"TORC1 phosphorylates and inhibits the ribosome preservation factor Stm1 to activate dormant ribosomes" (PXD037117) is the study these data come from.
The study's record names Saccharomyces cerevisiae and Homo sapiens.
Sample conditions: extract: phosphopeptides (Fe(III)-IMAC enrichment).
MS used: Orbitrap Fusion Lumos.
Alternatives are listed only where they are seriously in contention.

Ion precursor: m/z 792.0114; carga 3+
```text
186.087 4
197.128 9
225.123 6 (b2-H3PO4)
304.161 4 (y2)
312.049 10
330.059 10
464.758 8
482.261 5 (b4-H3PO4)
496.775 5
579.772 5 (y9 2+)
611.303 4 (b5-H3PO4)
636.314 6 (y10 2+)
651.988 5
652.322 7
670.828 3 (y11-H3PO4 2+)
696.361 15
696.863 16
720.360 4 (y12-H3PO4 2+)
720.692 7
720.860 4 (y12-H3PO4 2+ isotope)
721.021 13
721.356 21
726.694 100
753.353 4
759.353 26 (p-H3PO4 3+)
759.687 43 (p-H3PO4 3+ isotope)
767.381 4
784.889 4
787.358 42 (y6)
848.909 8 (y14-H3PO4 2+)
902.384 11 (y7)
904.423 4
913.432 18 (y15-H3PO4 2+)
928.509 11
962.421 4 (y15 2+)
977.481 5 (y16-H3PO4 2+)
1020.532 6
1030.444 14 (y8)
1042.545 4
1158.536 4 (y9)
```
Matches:
- (ac)-S(ph)LKEEQVS(ph)IKQDPEQEER	0.99
Chemical formula: C92H154N26O43P2 | Precursor mass error: -0.6 ppm | Explained intensity: 45% | Cleavages seen: 7 of 17 | Measured neutral mass: 2373.012 Da | Order taken from the database: S1-K3, E4-S8, P13-E16, E17-R18